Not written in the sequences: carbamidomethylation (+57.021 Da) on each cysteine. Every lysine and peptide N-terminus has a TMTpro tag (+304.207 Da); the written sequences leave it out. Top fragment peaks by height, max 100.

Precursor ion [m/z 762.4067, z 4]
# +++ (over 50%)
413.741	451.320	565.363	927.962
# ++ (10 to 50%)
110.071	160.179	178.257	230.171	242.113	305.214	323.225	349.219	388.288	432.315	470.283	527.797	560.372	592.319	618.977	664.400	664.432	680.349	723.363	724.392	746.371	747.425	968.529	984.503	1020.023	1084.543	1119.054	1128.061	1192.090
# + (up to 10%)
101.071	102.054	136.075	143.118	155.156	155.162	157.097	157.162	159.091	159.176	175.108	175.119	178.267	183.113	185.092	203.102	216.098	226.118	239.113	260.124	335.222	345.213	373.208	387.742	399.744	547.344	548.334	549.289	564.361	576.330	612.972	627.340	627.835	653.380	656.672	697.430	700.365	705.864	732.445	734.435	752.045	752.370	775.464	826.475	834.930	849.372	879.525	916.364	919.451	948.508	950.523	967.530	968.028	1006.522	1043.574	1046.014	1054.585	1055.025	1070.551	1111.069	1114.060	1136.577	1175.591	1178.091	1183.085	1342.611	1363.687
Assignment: IQHELEEAEERADIAESQVNK (confidence 0.50); LQHELEEAEERADIAESQVNK (confidence 0.50)
Ion assignments for the first candidate:
- y1, 451.320
- y2, 565.363
- y3, 664.432
- y5, 879.525
- b6, 1054.585
- b6²⁺, 527.797
- b7²⁺, 592.319
- b8²⁺, 627.835
- b11²⁺, 834.930
- b13²⁺, 927.962
- b13³⁺, 618.977
- b14²⁺, 984.503
- b14³⁺, 656.672
- b15²⁺, 1020.023
- b15³⁺, 680.349
- b16²⁺, 1084.543
- b16³⁺, 723.363
- b17²⁺, 1128.061
- b17³⁺, 752.370
- b18²⁺, 1192.090
- y2-NH3, 548.334
- y4-NH3, 775.464
- b13-NH3²⁺, 919.451
- b17-H2O²⁺, 1119.054
- b18-H2O²⁺, 1183.085
- internal SQ, 216.098
- immonium Q, 101.071
- immonium E, 102.054
- immonium H, 110.071
- whole tag, 305.214

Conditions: In terms of species, the sample is from Mus musculus. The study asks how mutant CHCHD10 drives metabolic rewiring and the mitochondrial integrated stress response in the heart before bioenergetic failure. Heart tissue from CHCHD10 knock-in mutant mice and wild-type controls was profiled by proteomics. Sample conditions: material: heart. Proteolysis: trypsin. Note that the data were acquired on Orbitrap Fusion Lumos with HCD fragmentation.